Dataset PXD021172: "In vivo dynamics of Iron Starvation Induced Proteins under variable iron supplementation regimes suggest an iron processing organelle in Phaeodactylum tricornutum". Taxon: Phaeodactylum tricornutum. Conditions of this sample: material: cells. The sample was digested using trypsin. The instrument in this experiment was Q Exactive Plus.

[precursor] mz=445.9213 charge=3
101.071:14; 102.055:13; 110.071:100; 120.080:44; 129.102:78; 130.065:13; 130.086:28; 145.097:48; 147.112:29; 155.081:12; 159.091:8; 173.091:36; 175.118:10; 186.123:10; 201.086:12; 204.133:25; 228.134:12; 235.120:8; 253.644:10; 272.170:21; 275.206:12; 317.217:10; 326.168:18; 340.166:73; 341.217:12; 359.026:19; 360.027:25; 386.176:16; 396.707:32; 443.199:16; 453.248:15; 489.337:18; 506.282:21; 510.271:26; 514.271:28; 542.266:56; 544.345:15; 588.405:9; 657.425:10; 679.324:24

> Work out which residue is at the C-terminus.
Lysine, i.e. K.

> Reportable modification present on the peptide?
No, nothing to report.

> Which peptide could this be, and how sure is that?
RNDGVHILNIGK [99%]

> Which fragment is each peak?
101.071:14 unknown; 102.055:13 unknown; 110.071:100 immonium H; 120.080:44 unknown; 129.102:78 y1-H2O; 130.065:13 unknown; 130.086:28 y1-NH3; 145.097:48 unknown; 147.112:29 y1; 155.081:12 unknown; 159.091:8 unknown; 173.091:36 unknown; 175.118:10 unknown; 186.123:10 y2-H2O; 201.086:12 unknown; 204.133:25 y2; 228.134:12 int LN; 235.120:8 unknown; 253.644:10 unknown; 272.170:21 unknown; 275.206:12 unknown; 317.217:10 y3; 326.168:18 unknown; 340.166:73 b6++; 341.217:12 int ILN; 359.026:19 unknown; 360.027:25 unknown; 386.176:16 b3; 396.707:32 b7++; 443.199:16 b4; 453.248:15 b8++; 489.337:18 unknown; 506.282:21 unknown; 510.271:26 b9++; 514.271:28 a5; 542.266:56 b5; 544.345:15 y5; 588.405:9 unknown; 657.425:10 y6; 679.324:24 b6